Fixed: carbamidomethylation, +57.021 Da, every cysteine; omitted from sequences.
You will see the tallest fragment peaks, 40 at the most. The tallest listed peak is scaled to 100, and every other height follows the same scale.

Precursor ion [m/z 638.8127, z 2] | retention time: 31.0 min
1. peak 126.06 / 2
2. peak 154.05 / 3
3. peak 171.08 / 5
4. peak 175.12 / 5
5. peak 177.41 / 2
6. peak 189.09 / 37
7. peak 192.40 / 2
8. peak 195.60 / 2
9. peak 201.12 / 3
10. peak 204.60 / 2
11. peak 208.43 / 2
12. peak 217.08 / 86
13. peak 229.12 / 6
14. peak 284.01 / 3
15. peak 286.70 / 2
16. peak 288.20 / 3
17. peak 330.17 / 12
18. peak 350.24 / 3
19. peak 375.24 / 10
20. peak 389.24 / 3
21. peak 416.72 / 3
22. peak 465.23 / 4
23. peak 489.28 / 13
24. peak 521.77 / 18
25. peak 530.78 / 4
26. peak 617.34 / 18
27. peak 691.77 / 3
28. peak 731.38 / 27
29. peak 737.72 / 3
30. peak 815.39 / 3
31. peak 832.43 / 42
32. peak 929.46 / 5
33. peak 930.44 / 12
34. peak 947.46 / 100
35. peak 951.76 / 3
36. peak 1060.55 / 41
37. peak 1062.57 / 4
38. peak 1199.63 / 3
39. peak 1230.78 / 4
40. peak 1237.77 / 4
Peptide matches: {"SEIDTNQNSLR": 0.99}
Formula: C50H85N17O22
Mass error: +4.2 ppm
Organism: Homo sapiens
Measured neutral mass: 1275.611 Da
Order not shown by the fragments: S1-E2
Peak assignments:
  175.12 y(1)
  288.20 y(2)
  375.24 y(3)
  489.28 y(4)
  617.34 y(5)
  731.38 y(6)
  832.43 y(7)
  416.72 y(7)++
  947.46 y(8)
  1060.55 y(9)
  530.78 y(9)++
  217.08 b(2)
  330.17 b(3)
  930.44 y(8)-NH3
  465.23 y(8)-H2O++
  521.77 y(9)-H2O++
  189.09 a(2)
  201.12 int(SL)
  229.12 int(ID)

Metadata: This sample is of Homo sapiens origin. The method of fragmentation was HCD.